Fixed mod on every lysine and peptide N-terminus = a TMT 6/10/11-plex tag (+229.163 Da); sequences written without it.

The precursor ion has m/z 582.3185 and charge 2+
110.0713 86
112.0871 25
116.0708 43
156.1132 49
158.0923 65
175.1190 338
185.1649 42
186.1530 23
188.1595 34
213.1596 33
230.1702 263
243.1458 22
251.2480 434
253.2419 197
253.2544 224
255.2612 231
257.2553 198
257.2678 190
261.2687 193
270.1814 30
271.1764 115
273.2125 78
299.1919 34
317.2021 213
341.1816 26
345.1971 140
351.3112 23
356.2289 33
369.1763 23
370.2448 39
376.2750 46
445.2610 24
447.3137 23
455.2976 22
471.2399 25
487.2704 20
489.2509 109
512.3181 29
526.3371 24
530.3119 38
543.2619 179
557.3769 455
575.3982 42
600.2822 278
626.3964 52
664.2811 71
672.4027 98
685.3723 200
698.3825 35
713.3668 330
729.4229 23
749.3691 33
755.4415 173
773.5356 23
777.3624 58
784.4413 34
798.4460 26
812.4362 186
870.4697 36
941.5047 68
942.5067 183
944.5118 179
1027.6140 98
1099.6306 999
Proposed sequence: DM(ox)DGIVIR
Match probability: 99%
Modified residues: oxidation on M2; Chemical formula: C46[13C]4H87N12[15N]O16S; Calculated mass: 1162.6219 Da; Share of listed intensity explained: 40%; Protein's organism: Pisum sativum; Observed mass: 1162.622 Da
Identified fragments:
110.0713 86 ?
112.0871 25 immonium R-NH3
116.0708 43 ?
156.1132 49 ?
158.0923 65 y1-NH3
175.1190 338 y1
185.1649 42 ?
186.1530 23 ?
188.1595 34 ?
213.1596 33 ?
230.1702 263 tag ion
243.1458 22 ?
251.2480 434 ?
253.2419 197 ?
253.2544 224 ?
255.2612 231 ?
257.2553 198 ?
257.2678 190 ?
261.2687 193 ?
270.1814 30 int(GIV)
271.1764 115 y2-NH3
273.2125 78 ?
299.1919 34 ?
317.2021 213 a1
341.1816 26 ?
345.1971 140 b1
351.3112 23 ?
356.2289 33 ?
369.1763 23 ?
370.2448 39 y3-NH3
376.2750 46 ?
445.2610 24 ?
447.3137 23 ?
455.2976 22 ?
471.2399 25 ?
487.2704 20 ?
489.2509 109 ?
512.3181 29 ?
526.3371 24 ?
530.3119 38 ?
543.2619 179 b3-CH4SO
557.3769 455 y5
575.3982 42 ?
600.2822 278 b4-CH4SO
626.3964 52 ?
664.2811 71 b4
672.4027 98 y6
685.3723 200 ?
698.3825 35 ?
713.3668 330 b5-CH4SO
729.4229 23 ?
749.3691 33 a5
755.4415 173 y7-CH4SO
773.5356 23 ?
777.3624 58 b5
784.4413 34 ?
798.4460 26 ?
812.4362 186 b6-CH4SO
870.4697 36 ?
941.5047 68 ?
942.5067 183 ?
944.5118 179 ?
1027.6140 98 ?
1099.6306 999 ?

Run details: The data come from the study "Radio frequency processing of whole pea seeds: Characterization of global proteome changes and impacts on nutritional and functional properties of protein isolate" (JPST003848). The sample was sourced from Lathyrus oleraceus subsp. oleraceus. Sample details: material: seed protein isolate. Enzymatic digestion was performed using trypsin. The instrument was Q Exactive.